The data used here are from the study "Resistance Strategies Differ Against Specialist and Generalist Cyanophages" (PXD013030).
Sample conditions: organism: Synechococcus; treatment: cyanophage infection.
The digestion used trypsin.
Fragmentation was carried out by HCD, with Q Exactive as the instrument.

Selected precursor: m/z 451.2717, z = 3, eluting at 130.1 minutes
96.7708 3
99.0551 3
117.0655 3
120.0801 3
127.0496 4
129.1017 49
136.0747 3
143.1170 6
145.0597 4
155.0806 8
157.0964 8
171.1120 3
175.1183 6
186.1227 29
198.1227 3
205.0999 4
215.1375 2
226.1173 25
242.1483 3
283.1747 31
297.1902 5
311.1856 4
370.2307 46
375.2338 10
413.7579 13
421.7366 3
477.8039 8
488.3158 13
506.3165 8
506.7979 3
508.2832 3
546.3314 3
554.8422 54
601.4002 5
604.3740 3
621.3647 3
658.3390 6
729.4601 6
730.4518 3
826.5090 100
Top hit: GSVPGKPGALLSIR, 99%
Chemical formula: C60H106N18O17 | Theoretical neutral mass: 1350.7983 Da | Precursor mass error: -3.7 ppm | Matched intensity: 77%
Interpreted peaks: {"y1": 175.1183, "y3": 375.2338, "y4": 488.3158, "y5": 601.4002, "y7": 729.4601, "y8": 826.5090, "y8^2+": 413.7579, "y9^2+": 477.8039, "y10^2+": 506.3165, "y11^2+": 554.8422, "y11^3+": 370.2307, "y12^2+": 604.3740, "b2": 145.0597, "y11-NH3^2+": 546.3314, "b2-H2O": 127.0496, "b3-H2O": 226.1173, "b6-H2O": 508.2832, "a2": 117.0655, "internal PG": 155.0806, "internal GK": 186.1227, "internal GAL": 242.1483, "internal PGK": 283.1747}